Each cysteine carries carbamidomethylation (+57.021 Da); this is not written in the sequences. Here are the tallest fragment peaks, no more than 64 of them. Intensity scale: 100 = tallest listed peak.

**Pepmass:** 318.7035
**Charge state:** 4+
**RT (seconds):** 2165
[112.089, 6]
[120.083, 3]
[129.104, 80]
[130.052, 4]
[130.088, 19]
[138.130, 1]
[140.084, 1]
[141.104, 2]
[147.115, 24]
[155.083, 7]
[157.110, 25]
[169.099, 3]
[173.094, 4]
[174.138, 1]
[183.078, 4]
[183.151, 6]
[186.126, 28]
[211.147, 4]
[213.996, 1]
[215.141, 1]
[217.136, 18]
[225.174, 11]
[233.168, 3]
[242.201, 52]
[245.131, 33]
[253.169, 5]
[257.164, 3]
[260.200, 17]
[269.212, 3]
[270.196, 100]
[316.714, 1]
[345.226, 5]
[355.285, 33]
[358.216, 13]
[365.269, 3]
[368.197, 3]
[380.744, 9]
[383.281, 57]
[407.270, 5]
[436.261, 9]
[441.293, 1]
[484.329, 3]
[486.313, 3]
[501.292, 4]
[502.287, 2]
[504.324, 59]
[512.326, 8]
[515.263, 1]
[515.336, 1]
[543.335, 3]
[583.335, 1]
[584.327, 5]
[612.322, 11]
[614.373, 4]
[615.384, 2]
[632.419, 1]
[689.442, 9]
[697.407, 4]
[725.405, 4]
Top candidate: RLLEAGKPFIK
Posterior probability: 99%
Elemental formula: C60H102N16O14; Calculated monoisotopic mass: 1270.7761 Da; Mass error: +6.9 ppm; Explained intensity: 82%; Cleavages seen: 9 of 10; Protein: Short/branched chain specific acyl-CoA dehydrogenase, mitochondrial (ACADSB, P45954); Species: Homo sapiens
Annotated peaks:
147.115 → y1
260.200 → y2
407.270 → y3
504.324 → y4
632.419 → y5
316.714 → y5^2+
689.442 → y6
345.226 → y6^2+
380.744 → y7^2+
270.196 → b2
383.281 → b3
512.326 → b4
129.104 → y1-H2O
130.088 → y1-NH3
486.313 → y4-H2O
436.261 → y8-H2O^2+
253.169 → b2-NH3
365.269 → b3-H2O
242.201 → a2
355.285 → a3
484.329 → a4
186.126 → internal-GK
217.136 → internal-PF-CO
245.131 → internal-PF
257.164 → internal-AGK
358.216 → internal-PFI
112.089 → imm. R-NH3
120.083 → imm. F

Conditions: Organism: Homo sapiens. Precursors were fragmented using HCD.